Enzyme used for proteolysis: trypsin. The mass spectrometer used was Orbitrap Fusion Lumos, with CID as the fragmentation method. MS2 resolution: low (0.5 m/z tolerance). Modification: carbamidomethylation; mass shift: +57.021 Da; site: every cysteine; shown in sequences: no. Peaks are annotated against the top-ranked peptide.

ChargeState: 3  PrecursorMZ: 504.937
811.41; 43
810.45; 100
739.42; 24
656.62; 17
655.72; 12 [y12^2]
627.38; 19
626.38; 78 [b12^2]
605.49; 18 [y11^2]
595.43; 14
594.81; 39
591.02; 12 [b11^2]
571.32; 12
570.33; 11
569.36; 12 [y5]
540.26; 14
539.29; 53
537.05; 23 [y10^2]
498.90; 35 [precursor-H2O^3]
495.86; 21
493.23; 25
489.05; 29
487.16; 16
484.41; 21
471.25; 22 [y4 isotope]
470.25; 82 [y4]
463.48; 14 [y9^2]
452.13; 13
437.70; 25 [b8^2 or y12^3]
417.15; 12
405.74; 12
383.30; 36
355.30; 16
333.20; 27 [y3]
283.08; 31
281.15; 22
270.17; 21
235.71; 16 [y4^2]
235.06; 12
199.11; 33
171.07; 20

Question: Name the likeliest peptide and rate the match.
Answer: TTTHFLTAAVHASR (very strong, 99%)

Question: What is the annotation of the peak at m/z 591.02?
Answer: m/z 591.02 is due to b11^2, that is, the first 11 residues (TTTHFLTAAVH), charge 2+.